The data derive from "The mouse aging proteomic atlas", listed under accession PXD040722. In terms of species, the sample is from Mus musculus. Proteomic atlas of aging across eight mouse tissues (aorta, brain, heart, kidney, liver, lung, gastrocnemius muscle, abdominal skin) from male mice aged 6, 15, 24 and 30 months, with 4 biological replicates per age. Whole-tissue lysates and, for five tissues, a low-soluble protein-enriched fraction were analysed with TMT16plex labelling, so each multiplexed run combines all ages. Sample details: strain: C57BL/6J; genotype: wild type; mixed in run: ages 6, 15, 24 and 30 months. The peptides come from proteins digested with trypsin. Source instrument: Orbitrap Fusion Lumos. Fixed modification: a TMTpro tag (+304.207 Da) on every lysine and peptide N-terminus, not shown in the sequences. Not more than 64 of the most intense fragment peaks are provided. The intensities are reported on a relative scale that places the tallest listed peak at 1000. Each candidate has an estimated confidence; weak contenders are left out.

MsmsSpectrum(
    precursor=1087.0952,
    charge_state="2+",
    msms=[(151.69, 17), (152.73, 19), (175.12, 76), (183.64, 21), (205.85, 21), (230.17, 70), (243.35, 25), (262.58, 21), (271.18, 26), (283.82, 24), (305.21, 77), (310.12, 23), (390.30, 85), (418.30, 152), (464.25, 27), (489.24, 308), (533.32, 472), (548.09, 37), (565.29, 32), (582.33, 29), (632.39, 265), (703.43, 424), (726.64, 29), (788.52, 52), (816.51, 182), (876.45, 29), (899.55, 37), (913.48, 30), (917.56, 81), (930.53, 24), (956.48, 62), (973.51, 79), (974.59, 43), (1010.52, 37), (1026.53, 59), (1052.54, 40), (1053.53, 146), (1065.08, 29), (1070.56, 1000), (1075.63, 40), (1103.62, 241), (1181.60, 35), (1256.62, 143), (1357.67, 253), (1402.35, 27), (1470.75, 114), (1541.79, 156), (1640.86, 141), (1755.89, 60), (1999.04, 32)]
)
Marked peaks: 175.12 [y1 +R], 876.45 [y7], 973.51 [y8 +P], 1070.56 [y9 +P], 1256.62 [y11 +GE], 1357.67 [y12 +T], 1470.75 [y13 +I], 1541.79 [y14 +A], 1640.86 [y15 +V], 1755.89 [y16 +D], 418.30 [b1 +L], 533.32 [b2 +D], 632.39 [b3 +V], 703.43 [b4 +A], 816.51 [b5 +I], 917.56 [b6 +T], 1103.62 [b8 +GE], 271.18 [y2-NH3], 489.24 [y3-NH3], 956.48 [y8-NH3], 1052.54 [y9-H2O], 1053.53 [y9-NH3], 1181.60 [y10-H2O], 899.55 [b6-H2O], 390.30 [a1], 788.52 [a5], 1075.63 [a8], 464.25 [internal-PPPTA], 565.29 [internal-PPPTAT], 305.21 [cleaved tag]
Leading candidate: LDVAITGEPPPTATW(diox)LR
Reliability: 0.85
Elemental formula: C92[13C]7H158N22[15N]2O30
Monoisotopic mass: 2172.1751 Da
Precursor error: +0.3 ppm
Explained intensity: 89%
Protein's organism: Mus musculus
Precursor neutral mass: 2172.176 Da
Order taken from the database: G7-E8, P11-L16